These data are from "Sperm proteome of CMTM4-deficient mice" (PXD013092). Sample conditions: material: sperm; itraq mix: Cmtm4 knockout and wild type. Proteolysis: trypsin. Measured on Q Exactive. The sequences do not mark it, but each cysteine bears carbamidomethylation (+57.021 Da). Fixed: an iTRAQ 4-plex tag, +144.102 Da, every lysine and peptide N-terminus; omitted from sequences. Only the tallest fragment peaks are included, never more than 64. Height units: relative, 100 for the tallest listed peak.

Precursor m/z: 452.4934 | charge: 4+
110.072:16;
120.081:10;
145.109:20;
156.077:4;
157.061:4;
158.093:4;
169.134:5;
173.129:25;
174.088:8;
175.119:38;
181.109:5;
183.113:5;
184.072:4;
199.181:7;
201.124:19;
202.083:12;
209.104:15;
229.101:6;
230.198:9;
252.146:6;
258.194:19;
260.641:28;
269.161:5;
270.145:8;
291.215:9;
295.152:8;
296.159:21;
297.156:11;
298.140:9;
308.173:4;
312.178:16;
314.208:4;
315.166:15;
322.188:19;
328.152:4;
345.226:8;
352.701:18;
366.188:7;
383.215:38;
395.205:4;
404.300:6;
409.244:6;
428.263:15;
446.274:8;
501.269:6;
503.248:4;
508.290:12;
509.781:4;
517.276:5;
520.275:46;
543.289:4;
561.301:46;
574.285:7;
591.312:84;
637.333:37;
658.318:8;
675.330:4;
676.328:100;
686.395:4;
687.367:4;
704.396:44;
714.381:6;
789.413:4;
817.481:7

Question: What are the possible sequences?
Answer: LSTDDLNSLIAHAHR, very strong

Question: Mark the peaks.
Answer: 676.328 = b5, 591.312 = y5, 520.275 = y4, 561.301 = b4, 704.396 = y6, 383.215 = y3, 175.119 = y1, 260.641 = y4++, 173.129 = internal SL-CO, 296.159 = y5++, 145.109 = cleaved tag, 258.194 = b1, 322.188 = internal IAH, 201.124 = internal SL, 352.701 = y6++, 312.178 = y2, 110.072 = immonium H, 209.104 = internal AH, 315.166 = internal LNS, 428.263 = b3-H2O, 202.083 = internal NS, 297.156 = internal LNS-H2O, 230.198 = a1, 446.274 = b3, 658.318 = b5-H2O, 295.152 = y2-NH3, 345.226 = b2, 174.088 = internal NS-CO, 817.481 = y7, 574.285 = y5-NH3, 366.188 = y3-NH3, 501.269 = y9-NH3++, 409.244 = y7++, 181.109 = internal AH-CO, 183.113 = internal SL-H2O, 184.072 = internal NS-H2O, 789.413 = b6, 503.248 = y4-NH3, 543.289 = b4-H2O, 158.093 = y1-NH3, 509.781 = y9++, 314.208 = internal SLI, 687.367 = y6-NH3